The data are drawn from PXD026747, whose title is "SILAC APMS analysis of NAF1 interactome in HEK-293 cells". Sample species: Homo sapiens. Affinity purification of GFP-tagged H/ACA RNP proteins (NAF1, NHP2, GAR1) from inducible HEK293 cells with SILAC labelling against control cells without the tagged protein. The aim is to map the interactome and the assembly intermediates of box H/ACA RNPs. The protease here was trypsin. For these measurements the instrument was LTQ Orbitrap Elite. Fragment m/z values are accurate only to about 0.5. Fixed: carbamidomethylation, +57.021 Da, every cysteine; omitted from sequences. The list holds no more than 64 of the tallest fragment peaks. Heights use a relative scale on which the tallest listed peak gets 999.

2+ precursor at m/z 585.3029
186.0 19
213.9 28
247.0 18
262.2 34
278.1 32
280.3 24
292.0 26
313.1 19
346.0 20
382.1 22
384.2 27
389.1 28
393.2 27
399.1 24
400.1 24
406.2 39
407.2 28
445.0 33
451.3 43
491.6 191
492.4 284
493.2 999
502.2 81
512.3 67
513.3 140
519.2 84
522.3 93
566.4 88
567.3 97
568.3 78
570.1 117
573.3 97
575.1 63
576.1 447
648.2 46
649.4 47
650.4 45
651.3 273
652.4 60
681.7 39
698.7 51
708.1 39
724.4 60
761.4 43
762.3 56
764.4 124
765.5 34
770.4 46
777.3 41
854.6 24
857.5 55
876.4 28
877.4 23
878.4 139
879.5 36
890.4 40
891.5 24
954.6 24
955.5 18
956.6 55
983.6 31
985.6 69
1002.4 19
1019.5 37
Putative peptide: SGFNLEELEK[Label:2H(4)] 99%
Chemical formula: C51H76[2H]4N12O19 | Calculated mass: 1168.5914 Da | Precursor error: -0.1 ppm | Share of listed intensity explained: 37% | Backbone bonds with an ion: 8 of 9 | Source protein: Guanine nucleotide-binding protein-like 3 (GNL3, Q9BVP2) | Residues: 425-434 | Organism: Homo sapiens | Neutral mass: 1168.591 Da
Peak labels:
186.0 19 n/a
213.9 28 n/a
247.0 18 n/a
262.2 34 n/a
278.1 32 n/a
280.3 24 y(2)
292.0 26 b(3)
313.1 19 n/a
346.0 20 n/a
382.1 22 n/a
384.2 27 n/a
389.1 28 b(4)-NH3
393.2 27 y(3)
399.1 24 n/a
400.1 24 n/a
406.2 39 b(4)
407.2 28 n/a
445.0 33 n/a
451.3 43 n/a
491.6 191 n/a
492.4 284 n/a
493.2 999 n/a
502.2 81 b(5)-NH3
512.3 67 n/a
513.3 140 y(8)++
519.2 84 b(5)
522.3 93 y(4)
566.4 88 n/a
567.3 97 n/a
568.3 78 n/a
570.1 117 n/a
573.3 97 n/a
575.1 63 n/a
576.1 447 p-H2O++
648.2 46 b(6)
649.4 47 n/a
650.4 45 n/a
651.3 273 y(5)
652.4 60 y(5) 13C
681.7 39 n/a
698.7 51 n/a
708.1 39 n/a
724.4 60 n/a
761.4 43 n/a
762.3 56 n/a
764.4 124 y(6)
765.5 34 y(6) 13C
770.4 46 n/a
777.3 41 b(7)
854.6 24 n/a
857.5 55 n/a
876.4 28 n/a
877.4 23 n/a
878.4 139 y(7)
879.5 36 y(7) 13C
890.4 40 b(8)
891.5 24 b(8) 13C
954.6 24 n/a
955.5 18 n/a
956.6 55 n/a
983.6 31 n/a
985.6 69 n/a
1002.4 19 b(9)-NH3
1019.5 37 b(9)